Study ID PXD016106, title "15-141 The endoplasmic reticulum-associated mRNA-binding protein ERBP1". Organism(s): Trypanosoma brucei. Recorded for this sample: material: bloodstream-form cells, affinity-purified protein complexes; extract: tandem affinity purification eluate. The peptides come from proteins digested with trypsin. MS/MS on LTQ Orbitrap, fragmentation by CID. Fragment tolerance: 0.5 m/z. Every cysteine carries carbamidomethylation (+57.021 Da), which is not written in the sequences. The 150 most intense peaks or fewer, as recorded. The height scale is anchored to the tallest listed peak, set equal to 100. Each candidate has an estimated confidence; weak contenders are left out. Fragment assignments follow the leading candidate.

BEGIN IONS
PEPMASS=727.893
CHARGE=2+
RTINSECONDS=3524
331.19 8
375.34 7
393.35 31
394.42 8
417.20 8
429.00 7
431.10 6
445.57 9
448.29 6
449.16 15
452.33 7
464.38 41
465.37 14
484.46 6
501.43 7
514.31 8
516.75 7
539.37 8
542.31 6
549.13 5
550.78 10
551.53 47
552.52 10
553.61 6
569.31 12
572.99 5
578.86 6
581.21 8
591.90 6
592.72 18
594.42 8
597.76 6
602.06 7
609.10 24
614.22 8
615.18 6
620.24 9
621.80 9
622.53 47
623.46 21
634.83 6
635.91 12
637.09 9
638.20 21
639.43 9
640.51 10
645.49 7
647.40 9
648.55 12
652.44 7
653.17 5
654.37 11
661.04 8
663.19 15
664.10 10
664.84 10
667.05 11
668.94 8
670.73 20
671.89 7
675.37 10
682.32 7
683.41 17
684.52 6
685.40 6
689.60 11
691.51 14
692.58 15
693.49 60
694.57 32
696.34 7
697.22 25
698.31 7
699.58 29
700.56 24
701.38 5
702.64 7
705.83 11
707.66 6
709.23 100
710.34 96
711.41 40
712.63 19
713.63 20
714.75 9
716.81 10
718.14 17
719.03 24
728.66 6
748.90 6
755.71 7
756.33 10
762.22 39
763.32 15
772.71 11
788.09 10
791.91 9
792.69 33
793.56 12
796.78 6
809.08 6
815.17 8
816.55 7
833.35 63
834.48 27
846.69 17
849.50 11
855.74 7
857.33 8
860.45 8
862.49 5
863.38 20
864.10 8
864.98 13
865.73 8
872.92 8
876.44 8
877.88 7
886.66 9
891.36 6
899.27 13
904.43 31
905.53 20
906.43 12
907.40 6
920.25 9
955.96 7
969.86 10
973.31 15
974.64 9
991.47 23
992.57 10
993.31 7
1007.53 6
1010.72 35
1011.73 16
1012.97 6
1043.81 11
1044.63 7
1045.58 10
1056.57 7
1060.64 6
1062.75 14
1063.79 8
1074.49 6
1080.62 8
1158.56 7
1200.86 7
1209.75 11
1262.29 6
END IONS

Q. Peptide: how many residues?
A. 14 residues.

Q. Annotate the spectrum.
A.
393.35 → y3+
464.38 → y4+
551.53 → y5+
622.53 → y6+
693.49 → y7+
792.69 → y8+
1010.72 → y10+
833.35 → b8+
904.43 → b9+
1062.75 → b11+
1209.75 → b12+
375.34 → y3-H2O+
645.49 → b6-H2O+
886.66 → b9-H2O+
719.03 → precursor-H2O++
394.42 → y3+ isotope
465.37 → y4+ isotope
552.52 → y5+ isotope
623.46 → y6+ isotope
694.57 → y7+ isotope
793.56 → y8+ isotope
834.48 → b8+ isotope
905.53 → b9+ isotope
1011.73 → y10+ isotope
1063.79 → b11+ isotope

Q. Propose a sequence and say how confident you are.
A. {"SPLFFAVAASAFAR": "high"}

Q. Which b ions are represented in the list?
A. b8, b9, b11 and b12.